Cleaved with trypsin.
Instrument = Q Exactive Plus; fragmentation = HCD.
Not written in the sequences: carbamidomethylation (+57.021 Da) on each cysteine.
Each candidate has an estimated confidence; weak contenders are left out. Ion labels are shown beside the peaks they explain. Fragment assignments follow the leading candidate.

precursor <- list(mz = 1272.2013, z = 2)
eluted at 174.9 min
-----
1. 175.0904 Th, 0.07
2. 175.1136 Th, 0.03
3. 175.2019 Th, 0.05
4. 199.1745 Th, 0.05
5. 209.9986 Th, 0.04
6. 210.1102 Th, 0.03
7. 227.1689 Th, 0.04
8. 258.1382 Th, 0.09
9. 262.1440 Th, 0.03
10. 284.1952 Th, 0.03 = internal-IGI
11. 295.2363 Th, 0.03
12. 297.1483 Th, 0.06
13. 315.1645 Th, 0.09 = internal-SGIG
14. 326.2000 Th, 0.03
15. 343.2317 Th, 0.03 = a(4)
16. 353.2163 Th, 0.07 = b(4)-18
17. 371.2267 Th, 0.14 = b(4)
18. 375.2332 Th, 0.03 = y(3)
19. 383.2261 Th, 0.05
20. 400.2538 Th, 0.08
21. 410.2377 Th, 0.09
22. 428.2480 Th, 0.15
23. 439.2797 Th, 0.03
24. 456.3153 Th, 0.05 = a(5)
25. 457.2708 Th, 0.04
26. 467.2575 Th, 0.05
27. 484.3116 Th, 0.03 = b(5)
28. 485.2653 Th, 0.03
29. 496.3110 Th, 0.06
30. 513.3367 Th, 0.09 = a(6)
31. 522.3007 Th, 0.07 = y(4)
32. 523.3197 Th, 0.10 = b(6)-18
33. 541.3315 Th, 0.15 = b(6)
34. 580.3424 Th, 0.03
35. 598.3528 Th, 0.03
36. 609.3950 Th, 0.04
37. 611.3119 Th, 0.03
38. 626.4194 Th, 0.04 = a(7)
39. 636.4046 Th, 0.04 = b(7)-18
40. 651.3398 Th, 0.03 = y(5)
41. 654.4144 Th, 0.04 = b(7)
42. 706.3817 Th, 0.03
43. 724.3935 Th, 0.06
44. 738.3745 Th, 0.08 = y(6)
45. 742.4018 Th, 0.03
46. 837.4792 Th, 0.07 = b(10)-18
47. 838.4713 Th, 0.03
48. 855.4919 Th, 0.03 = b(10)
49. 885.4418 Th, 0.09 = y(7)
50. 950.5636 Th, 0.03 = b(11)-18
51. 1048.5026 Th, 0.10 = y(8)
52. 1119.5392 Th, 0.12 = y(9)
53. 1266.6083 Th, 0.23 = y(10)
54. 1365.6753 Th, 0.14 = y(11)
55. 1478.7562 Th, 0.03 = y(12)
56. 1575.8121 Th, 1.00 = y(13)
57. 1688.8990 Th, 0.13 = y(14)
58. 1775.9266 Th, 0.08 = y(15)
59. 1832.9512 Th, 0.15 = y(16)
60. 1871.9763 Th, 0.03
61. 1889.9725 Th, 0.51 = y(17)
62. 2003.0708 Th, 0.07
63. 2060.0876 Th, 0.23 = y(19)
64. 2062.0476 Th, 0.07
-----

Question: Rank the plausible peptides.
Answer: LISGIGIGGSLPIVFAYFSEFLSR
Confidence: 0.99

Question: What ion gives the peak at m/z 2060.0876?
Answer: The ion at m/z 2060.0876 is y(19), corresponding to the last 19 residues (GIGGSLPIVFAYFSEFLSR), charge 1+.

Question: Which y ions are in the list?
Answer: y3, y4, y5, y6, y7, y8, y9, y10, y11, y12, y13, y14, y15, y16, y17 and y19.